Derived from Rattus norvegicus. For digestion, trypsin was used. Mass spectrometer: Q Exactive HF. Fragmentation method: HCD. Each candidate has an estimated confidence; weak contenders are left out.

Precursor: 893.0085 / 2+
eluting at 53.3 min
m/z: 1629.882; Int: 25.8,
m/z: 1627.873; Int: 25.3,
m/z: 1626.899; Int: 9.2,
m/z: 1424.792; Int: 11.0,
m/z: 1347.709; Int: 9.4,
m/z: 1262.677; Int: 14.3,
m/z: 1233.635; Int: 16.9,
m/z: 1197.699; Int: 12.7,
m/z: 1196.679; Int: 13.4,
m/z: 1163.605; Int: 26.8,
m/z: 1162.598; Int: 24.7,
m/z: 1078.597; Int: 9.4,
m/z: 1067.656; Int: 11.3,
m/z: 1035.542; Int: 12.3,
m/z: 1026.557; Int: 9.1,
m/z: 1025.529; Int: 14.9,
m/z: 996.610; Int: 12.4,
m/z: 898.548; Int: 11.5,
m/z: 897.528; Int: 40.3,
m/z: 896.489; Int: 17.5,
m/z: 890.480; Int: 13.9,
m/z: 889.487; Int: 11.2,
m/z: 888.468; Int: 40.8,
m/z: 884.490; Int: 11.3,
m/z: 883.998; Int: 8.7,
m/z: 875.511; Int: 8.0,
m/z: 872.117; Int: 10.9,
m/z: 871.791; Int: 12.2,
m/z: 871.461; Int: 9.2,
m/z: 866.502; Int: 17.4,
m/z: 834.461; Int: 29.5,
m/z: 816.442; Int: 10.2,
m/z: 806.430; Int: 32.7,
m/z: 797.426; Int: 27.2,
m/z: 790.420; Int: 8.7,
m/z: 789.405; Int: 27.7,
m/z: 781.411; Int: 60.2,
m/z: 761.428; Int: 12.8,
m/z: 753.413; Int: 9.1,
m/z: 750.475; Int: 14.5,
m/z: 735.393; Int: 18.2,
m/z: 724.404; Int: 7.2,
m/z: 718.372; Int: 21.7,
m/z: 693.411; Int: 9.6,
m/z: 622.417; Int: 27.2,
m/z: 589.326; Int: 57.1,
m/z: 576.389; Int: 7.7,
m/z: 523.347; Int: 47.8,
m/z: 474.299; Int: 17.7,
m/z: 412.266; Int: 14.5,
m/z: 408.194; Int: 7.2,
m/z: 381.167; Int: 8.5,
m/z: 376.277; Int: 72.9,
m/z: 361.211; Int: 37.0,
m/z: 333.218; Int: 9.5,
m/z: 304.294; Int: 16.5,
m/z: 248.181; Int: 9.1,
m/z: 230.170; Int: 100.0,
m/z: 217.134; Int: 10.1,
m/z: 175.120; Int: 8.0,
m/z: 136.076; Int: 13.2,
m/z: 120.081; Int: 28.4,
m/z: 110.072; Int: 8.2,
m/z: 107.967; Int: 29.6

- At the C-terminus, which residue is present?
  Lysine, K.

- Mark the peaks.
  y1 = 376.277, y2 = 523.347, y3 = 622.417, y4 = 750.475, y5 = 897.528, y6 = 996.610, y7 = 1067.656, y8 = 1196.679, y10 = 1424.792, b1 = 361.211, b2 = 474.299, b3 = 589.326, b4 = 718.372, b5 = 789.405, b6 = 888.468, b7 = 1035.542, b8 = 1163.605, b9 = 1262.677, a1 = 333.218, precursor-H2O++ = 883.998, precursor-NH3++ = 884.490, Imm-F = 120.081, intact tag = 230.170

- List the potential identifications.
  [TMT6plex]-MLDEAVFQVFK[TMT6plex]
Confidence: 99%
Lower-ranked matches: none